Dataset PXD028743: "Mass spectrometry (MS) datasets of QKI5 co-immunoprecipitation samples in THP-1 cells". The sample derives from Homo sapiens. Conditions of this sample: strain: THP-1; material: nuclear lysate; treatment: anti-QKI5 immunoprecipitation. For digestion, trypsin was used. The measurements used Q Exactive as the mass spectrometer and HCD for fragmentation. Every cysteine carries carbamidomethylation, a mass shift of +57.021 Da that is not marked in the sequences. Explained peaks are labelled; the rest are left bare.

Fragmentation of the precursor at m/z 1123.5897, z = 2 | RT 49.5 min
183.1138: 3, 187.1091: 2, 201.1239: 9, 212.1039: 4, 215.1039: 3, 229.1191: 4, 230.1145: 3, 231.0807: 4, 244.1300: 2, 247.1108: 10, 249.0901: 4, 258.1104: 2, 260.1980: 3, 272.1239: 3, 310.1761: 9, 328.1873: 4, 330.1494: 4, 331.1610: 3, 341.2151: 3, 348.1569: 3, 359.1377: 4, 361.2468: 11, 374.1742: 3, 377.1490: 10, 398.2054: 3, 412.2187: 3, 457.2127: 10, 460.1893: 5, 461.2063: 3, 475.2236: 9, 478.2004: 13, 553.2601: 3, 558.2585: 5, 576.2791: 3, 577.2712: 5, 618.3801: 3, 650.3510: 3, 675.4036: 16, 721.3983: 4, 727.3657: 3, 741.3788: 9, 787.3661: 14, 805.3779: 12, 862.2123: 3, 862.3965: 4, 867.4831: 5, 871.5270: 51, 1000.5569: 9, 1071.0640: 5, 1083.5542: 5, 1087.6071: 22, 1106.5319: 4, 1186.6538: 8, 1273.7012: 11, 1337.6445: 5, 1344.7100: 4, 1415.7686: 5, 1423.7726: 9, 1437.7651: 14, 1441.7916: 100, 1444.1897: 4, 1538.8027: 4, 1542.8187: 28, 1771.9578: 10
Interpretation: not identified